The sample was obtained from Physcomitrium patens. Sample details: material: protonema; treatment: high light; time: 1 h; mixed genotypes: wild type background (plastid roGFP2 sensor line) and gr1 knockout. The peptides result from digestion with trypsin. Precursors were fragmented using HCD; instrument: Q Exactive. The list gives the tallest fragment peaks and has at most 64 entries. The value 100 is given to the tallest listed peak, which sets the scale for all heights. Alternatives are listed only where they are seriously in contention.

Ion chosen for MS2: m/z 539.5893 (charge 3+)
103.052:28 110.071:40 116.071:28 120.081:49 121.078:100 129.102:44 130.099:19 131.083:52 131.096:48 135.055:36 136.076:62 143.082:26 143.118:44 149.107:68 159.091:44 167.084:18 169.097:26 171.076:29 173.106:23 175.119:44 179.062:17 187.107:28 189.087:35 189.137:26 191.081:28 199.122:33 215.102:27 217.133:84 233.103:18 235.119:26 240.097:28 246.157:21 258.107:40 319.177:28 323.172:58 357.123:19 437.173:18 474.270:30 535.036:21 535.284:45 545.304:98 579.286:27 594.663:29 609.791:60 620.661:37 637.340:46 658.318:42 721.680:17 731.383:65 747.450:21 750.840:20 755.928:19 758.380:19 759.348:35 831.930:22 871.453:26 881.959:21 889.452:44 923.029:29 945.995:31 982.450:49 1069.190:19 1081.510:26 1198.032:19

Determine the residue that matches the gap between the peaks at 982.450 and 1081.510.
The peaks are 99.060 apart, matching valine (V) with residue mass 99.068.

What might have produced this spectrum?
VDSPHVEYTDDAIR
Chance of being right: 0.99

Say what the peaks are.
* 175.119 = y1
* 474.270 = y4
* 982.450 = y8
* 1081.510 = y9
* 609.791 = y10 2+
* 658.318 = y11 2+
* 759.348 = y13 2+
* 215.102 = b2
* 750.840 = y13-NH3 2+
* 187.107 = a2
* 110.071 = H immonium
* 136.076 = Y immonium

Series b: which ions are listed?
b2.

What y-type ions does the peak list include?
y1, y4, y8, y9, y10, y11 and y13.

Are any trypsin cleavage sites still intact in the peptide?
None.